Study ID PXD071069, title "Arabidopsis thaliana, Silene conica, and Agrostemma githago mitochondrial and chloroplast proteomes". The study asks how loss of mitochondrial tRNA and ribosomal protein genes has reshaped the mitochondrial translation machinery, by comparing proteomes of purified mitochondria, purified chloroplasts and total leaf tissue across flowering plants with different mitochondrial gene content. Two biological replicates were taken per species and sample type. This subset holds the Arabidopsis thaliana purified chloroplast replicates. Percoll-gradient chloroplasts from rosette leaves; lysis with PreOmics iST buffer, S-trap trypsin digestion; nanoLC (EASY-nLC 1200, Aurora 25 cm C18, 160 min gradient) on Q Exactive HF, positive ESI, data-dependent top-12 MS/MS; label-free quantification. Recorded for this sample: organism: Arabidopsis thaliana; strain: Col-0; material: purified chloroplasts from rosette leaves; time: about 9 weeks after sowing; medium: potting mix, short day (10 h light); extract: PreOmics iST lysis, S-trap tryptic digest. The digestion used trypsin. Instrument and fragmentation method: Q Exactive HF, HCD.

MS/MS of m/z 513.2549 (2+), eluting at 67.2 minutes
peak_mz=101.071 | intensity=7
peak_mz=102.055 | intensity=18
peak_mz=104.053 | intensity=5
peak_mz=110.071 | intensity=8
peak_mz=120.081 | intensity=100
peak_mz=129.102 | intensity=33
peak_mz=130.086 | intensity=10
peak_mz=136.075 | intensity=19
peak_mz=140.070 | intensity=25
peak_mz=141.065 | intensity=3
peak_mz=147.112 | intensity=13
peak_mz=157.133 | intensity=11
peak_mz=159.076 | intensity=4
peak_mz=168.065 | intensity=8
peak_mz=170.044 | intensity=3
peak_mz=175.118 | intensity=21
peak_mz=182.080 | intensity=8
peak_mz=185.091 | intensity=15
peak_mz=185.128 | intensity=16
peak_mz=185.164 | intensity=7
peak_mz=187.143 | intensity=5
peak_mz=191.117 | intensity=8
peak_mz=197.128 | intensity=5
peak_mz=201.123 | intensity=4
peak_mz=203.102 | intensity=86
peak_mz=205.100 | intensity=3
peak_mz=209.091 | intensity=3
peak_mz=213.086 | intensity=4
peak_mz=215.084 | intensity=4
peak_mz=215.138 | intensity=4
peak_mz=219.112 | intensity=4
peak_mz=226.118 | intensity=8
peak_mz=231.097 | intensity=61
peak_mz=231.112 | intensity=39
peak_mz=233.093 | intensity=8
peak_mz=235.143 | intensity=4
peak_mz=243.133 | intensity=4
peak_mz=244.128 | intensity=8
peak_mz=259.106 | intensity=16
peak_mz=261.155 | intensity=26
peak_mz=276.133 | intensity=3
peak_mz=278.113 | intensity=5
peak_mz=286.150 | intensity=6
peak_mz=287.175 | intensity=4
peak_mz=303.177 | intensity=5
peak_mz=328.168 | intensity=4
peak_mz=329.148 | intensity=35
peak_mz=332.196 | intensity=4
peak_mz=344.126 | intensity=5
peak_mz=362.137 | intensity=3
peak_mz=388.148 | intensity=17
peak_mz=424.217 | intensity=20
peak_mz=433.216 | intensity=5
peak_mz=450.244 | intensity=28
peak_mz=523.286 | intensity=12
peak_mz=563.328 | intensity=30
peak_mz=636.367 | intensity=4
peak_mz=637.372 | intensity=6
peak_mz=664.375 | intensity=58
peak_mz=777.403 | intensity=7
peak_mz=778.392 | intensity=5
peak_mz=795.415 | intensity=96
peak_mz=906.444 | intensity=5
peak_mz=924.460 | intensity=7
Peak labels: 175.118 is y1+ | 303.177 is y2+ | 450.244 is y3+ | 563.328 is y4+ | 664.375 is y5+ | 795.415 is y6+ | 924.460 is y7+ | 231.097 is b2+ | 362.137 is b3+ | 286.150 is y2-NH3+ | 433.216 is y3-NH3+ | 777.403 is y6-H2O+ | 778.392 is y6-NH3+ | 906.444 is y7-H2O+ | 213.086 is b2-H2O+ | 344.126 is b3-H2O+ | 203.102 is a2+ | 187.143 is int. TL-CO | 197.128 is int. TL-H2O | 205.100 is int. MT-CO | 215.084 is int. MT-H2O | 215.138 is int. TL | 233.093 is int. MT | 276.133 is int. FQ | 101.071 is immonium Q | 102.055 is immonium E | 104.053 is immonium M | 120.081 is immonium F
First choice: TEMTLFQR
Chance of being right: 0.90
PTMs: none | Mass error: -5.8 ppm | Bond coverage: 7 of 7